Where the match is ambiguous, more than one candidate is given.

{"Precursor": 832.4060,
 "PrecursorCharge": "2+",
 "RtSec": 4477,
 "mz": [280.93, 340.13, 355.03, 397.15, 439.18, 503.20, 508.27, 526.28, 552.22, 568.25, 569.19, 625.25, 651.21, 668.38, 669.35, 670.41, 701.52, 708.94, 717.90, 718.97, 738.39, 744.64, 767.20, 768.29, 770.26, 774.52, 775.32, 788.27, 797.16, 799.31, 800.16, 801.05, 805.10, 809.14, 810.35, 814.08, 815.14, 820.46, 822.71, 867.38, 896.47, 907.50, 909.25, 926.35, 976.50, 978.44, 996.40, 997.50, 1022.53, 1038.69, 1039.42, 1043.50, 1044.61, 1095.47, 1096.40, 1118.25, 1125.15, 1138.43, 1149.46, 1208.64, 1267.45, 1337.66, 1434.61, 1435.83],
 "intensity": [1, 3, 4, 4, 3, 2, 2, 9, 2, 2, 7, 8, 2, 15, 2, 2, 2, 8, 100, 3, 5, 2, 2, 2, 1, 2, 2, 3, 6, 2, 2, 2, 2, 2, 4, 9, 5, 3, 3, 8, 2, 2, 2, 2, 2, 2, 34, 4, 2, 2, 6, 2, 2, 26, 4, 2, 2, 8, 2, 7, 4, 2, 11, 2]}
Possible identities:
#1 NDPELVEEIVESYK (secure, 99%)
Precursor error: -0.8 ppm
Observed mass: 1662.797 Da
Identified fragments: 397.15 [y3+] | 526.28 [y4+] | 625.25 [y5+] | 738.39 [y6+] | 867.38 [y7+] | 996.40 [y8+] | 1095.47 [y9+] | 1208.64 [y10+] | 1434.61 [y12+] | 717.90 [y12++] | 775.32 [y13++] | 569.19 [b5+] | 668.38 [b6+] | 797.16 [b7+] | 926.35 [b8+] | 1039.42 [b9+] | 1138.43 [b10+] | 1267.45 [b11+] | 508.27 [y4-H2O+] | 978.44 [y8-H2O+] | 708.94 [y12-H2O++] | 439.18 [b4-NH3+] | 909.25 [b8-NH3+] | 997.50 [y8+ iso1] | 1096.40 [y9+ iso1]

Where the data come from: Digestion of the proteins employed trypsin. Acquisition details: instrument LTQ Orbitrap Velos, fragmentation CID. MS2 resolution: low (0.5 m/z tolerance).